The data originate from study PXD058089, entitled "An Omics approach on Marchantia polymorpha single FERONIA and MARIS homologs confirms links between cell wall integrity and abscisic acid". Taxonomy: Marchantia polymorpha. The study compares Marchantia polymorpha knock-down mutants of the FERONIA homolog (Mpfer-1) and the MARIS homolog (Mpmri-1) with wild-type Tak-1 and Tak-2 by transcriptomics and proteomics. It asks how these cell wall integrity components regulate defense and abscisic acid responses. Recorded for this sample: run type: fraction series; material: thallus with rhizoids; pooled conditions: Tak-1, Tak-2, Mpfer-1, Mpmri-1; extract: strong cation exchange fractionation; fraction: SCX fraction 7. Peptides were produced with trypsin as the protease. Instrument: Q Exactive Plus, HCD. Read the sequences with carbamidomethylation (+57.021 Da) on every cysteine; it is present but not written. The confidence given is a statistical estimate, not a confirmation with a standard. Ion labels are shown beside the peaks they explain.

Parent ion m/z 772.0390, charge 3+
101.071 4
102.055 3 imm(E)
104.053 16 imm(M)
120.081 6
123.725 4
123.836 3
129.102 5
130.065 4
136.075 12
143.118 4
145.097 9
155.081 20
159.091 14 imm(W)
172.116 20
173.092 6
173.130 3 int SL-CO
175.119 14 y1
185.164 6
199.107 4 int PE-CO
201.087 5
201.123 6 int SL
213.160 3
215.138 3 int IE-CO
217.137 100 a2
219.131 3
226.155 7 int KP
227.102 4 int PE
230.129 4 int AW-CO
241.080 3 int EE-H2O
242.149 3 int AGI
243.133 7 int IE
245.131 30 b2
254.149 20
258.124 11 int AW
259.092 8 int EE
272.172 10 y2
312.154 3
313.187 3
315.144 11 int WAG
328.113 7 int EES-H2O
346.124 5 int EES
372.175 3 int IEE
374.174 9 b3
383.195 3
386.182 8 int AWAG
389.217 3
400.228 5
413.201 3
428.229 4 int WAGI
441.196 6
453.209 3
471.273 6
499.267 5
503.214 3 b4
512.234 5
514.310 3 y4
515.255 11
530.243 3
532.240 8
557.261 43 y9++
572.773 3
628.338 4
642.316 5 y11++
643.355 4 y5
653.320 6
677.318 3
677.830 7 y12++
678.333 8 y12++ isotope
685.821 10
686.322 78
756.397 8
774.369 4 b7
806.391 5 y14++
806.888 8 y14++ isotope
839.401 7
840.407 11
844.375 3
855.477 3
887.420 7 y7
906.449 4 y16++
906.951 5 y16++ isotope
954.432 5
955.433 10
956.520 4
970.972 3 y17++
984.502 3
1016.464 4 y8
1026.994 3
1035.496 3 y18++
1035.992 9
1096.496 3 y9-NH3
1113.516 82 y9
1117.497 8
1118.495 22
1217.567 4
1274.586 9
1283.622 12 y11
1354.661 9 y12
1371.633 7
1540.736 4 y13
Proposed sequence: MIEESLAWAGIPEDEENKPR
Conf.: 0.99
PTMs: none
Explained intensity: 55%
Cleavages seen: 14 of 19
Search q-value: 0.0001
From protein: Methyltransferase type 11 domain-containing protein (AXG93_4751s1020, A0A176VE36)
Precursor neutral mass: 2313.095 Da
Apparently also in the isolation window: TAPGVYDWSLYDR (2+, m/z 771.86): b2 173.09, y3 453.21, y5 653.32, y6 839.40, y7 954.43, y8 1117.50